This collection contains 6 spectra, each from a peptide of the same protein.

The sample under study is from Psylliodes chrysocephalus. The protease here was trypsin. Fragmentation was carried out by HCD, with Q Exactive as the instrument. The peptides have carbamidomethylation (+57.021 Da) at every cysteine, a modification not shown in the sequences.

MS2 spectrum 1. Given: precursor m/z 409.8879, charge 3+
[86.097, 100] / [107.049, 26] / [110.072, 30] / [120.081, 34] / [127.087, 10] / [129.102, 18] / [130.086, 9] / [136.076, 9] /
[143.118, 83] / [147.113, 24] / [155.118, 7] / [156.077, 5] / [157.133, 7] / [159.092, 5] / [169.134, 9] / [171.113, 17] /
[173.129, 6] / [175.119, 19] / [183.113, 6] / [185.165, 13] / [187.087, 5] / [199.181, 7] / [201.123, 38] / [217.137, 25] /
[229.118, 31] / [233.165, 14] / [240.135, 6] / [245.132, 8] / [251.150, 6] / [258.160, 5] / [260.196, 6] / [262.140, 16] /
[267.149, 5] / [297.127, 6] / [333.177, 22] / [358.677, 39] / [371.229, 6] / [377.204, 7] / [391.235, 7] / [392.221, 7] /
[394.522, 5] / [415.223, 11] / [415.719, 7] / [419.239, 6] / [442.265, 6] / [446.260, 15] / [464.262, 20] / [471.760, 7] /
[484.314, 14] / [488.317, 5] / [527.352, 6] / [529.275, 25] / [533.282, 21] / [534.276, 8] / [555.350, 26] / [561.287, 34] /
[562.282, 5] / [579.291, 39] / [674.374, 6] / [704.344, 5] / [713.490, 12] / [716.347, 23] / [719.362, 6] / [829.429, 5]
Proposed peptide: AVDLLHN(+0.98)AAFR, 99%
Annotated peaks: 86.097 imm(L/I), 110.072 imm(H), 120.081 imm(F), 143.118 a2, 171.113 b2, 175.119 y1, 201.123 int. DL-CO, 229.118 int. DL, 251.150 int. LH, 358.677 y6^2, 415.223 y7^2, 464.262 y4, 471.760 y8^2, 529.275 y9^2, 579.291 y5, 716.347 y6, 829.429 y7

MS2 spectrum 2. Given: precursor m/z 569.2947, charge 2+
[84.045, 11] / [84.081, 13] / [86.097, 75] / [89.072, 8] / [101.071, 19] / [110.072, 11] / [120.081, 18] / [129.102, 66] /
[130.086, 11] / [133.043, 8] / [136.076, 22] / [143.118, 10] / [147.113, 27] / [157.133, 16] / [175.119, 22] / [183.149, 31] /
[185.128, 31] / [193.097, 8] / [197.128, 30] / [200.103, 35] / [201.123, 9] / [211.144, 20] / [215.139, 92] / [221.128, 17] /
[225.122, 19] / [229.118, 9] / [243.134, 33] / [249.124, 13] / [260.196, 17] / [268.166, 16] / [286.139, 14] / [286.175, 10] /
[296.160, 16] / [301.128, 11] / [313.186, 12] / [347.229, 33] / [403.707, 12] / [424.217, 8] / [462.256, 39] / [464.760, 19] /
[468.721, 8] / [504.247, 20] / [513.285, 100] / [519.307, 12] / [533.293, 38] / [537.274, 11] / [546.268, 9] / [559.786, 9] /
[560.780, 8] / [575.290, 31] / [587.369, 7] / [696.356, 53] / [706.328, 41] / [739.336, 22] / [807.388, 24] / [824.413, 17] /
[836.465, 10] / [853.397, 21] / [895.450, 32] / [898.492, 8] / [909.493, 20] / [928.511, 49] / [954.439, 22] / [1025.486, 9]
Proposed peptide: ELAQYAN(+0.98)SLK, 99%
Annotated peaks: 84.045 imm(E-H2O), 84.081 imm(K-NH3), 86.097 imm(L/I), 101.071 imm(Q), 129.102 y1-H2O, 130.086 y1-NH3, 136.076 imm(Y), 147.113 y1, 215.139 a2, 225.122 b2-H2O, 243.134 b2, 260.196 y2, 286.175 a3, 296.160 b3-H2O, 313.186 int. LAQ, 347.229 y3, 403.707 y7-H2O^2, 424.217 b4-H2O, 462.256 y4, 533.293 y5, 560.780 parent-NH3^2, 696.356 y6, 807.388 y7-NH3, 824.413 y7, 895.450 y8

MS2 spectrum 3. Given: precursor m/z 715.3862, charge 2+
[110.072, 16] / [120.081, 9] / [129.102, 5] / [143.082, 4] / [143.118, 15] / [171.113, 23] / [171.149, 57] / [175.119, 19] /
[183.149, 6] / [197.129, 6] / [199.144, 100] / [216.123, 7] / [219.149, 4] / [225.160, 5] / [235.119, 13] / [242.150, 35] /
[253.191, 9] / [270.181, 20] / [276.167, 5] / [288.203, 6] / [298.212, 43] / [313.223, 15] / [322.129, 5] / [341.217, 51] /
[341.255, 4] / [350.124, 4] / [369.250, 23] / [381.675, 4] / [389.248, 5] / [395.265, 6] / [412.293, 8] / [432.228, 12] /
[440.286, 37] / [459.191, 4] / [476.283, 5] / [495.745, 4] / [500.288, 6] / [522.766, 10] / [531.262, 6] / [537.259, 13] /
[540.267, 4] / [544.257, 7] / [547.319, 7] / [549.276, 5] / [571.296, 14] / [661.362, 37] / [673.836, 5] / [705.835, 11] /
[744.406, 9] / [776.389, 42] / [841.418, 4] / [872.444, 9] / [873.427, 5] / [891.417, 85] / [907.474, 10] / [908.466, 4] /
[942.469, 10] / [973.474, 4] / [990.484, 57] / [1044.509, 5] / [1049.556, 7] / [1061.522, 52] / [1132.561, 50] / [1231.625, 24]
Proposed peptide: VVVAAVDN(+0.98)NASLTR, 98%
Annotated peaks: 143.082 int. AA, 143.118 int. VA-CO, 171.113 int. VA, 171.149 a2, 175.119 y1, 199.144 b2, 242.150 int. VAA, 270.181 int. VVA, 276.167 y2, 298.212 b3, 341.217 int. VVAA, 341.255 a4, 369.250 b4, 389.248 y3, 412.293 a5, 440.286 b5, 476.283 y4, 495.745 y9^2, 531.262 y10^2, 547.319 y5, 661.362 y6, 776.389 y7, 891.417 y8, 990.484 y9, 1061.522 y10, 1132.561 y11, 1231.625 y12

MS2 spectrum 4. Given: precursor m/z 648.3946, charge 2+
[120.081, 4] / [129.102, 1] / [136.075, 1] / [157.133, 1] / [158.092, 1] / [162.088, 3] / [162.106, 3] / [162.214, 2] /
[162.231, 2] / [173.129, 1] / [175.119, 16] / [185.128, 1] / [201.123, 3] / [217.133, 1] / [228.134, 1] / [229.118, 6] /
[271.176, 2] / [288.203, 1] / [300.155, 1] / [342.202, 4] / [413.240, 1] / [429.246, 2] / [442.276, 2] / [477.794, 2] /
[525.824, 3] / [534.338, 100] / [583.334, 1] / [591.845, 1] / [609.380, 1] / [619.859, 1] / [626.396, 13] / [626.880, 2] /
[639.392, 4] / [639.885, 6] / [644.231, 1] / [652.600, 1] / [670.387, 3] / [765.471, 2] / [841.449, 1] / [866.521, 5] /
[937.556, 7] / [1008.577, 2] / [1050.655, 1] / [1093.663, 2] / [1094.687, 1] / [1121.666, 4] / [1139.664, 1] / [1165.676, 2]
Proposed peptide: LDIATRPLQLR, 99%
Annotated peaks: 157.133 int. IA-CO, 158.092 y1-NH3, 175.119 y1, 185.128 int. IA, 201.123 a2, 229.118 b2, 271.176 y2-NH3, 288.203 y2, 300.155 int. DIA, 342.202 b3, 413.240 b4, 442.276 y7^2, 477.794 y8^2, 525.824 y9-NH3^2, 534.338 y9^2, 583.334 y10-NH3^2, 591.845 y10^2, 626.396 y5, 639.392 parent-H2O^2, 639.885 parent-NH3^2, 670.387 b6, 765.471 y6-NH3, 866.521 y7-NH3, 937.556 y8-NH3, 1008.577 b9, 1121.666 b10, 1165.676 y10-NH3

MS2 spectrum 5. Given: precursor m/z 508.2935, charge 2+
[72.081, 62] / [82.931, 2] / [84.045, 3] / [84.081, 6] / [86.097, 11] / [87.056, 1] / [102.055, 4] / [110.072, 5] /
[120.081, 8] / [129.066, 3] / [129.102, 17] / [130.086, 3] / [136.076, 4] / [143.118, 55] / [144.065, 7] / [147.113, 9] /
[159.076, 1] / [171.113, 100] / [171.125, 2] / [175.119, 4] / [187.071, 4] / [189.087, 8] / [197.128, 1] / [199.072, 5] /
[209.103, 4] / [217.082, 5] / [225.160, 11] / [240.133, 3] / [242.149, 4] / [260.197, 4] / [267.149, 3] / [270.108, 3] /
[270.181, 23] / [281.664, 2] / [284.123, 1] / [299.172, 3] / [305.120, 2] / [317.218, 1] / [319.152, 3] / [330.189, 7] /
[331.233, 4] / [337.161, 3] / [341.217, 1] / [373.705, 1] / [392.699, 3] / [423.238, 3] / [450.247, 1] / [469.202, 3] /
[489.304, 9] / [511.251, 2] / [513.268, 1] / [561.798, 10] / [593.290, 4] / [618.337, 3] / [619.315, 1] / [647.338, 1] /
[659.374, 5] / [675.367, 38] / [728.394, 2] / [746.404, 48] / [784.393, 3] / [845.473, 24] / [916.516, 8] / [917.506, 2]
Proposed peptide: VAVAGEGTALK, 99%
Annotated peaks: 72.081 imm(V), 84.045 imm(E-H2O), 84.081 imm(K-NH3), 86.097 imm(L/I), 102.055 imm(E), 129.066 int. AG, 129.102 y1-H2O, 130.086 y1-NH3, 143.118 a2, 147.113 y1, 159.076 int. GT, 171.113 b2, 187.071 int. GE, 242.149 int. AVA, 260.197 y2, 270.181 b3, 299.172 int. AVAG, 331.233 y3, 341.217 b4, 373.705 y8^2, 423.238 y9^2, 450.247 y10-NH3^2, 489.304 y5, 675.367 y7, 728.394 y8-H2O, 746.404 y8, 845.473 y9, 916.516 y10

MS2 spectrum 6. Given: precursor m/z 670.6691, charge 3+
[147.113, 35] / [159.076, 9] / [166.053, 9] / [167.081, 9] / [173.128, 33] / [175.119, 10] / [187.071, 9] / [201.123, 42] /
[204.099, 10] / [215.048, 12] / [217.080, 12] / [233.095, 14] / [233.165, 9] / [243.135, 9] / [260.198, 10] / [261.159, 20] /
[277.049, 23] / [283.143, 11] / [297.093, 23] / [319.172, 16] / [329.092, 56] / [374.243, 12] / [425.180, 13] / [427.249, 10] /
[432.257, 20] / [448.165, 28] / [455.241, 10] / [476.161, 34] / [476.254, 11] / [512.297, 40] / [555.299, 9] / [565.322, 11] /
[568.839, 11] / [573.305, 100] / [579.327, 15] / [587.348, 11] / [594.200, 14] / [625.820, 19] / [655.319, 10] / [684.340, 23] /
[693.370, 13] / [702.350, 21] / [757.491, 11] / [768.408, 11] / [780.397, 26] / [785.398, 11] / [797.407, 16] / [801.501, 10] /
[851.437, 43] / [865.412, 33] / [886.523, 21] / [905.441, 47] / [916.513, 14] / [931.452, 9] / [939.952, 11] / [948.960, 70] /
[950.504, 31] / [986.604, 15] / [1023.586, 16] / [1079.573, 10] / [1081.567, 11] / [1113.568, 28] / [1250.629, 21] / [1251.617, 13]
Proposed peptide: ISSETLQ(+0.98)HYVASNFLSGR, 95%
Annotated peaks: 173.128 a2, 175.119 y1, 201.123 b2, 319.172 y3, 432.257 y4, 579.327 y5, 625.820 y11^2, 693.370 y6, 780.397 y7, 797.407 y14^2, 851.437 y8, 905.441 y16^2, 939.952 y17-H2O^2, 948.960 y17^2, 950.504 y9, 1113.568 y10, 1250.629 y11

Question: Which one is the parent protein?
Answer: Cytochrome b-c1 complex subunit 2, mitochondrial (PSYICH_LOCUS1411, A0A9P0G6Y1).

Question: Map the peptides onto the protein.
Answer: VVVAAVDNNASLTR (43-56), LDIATRPLQLR (156-166), AVDLLHNAAFR (167-177), ISSETLQHYVASNFLSGR (195-212), ELAQYANSLK (224-233), VAVAGEGTALK (262-272).

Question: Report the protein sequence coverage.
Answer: Sequence coverage is 17% (75 of 442 residues).